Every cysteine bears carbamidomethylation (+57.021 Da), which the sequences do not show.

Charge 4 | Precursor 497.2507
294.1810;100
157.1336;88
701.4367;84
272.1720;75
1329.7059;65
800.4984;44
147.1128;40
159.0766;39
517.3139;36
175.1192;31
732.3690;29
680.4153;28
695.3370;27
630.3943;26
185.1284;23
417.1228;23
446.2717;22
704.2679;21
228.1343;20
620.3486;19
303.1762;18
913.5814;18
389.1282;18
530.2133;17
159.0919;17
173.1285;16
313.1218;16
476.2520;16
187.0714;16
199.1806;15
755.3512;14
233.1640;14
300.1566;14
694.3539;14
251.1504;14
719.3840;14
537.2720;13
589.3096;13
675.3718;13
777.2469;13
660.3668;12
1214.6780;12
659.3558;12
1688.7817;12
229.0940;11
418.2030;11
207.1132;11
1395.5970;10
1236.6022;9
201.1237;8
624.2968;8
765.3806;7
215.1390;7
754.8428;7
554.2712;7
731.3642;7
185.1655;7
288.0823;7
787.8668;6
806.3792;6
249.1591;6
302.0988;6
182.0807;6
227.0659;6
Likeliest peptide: ALLNNSHLYHQASGADFK
Posterior probability: 99%
From protein: Dihydrolipoyl dehydrogenase (NEMVEDRAFT_v1g177276, A7RFT6) | Neutral mass: 1984.974 Da
Peak assignments:
147.1128	y1
157.1336	a2
185.1284	b2
294.1810	y2
537.2720	y5
624.2968	y6
695.3370	y7
787.8668	y14++
1236.6022	y11
1688.7817	y15

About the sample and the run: The specimen is from Nematostella vectensis. Protease for the digest: trypsin. The mass spectrometer used for acquisition was Q Exactive. Fragment peaks have been charge-reduced to 1+ wherever their charge could be determined.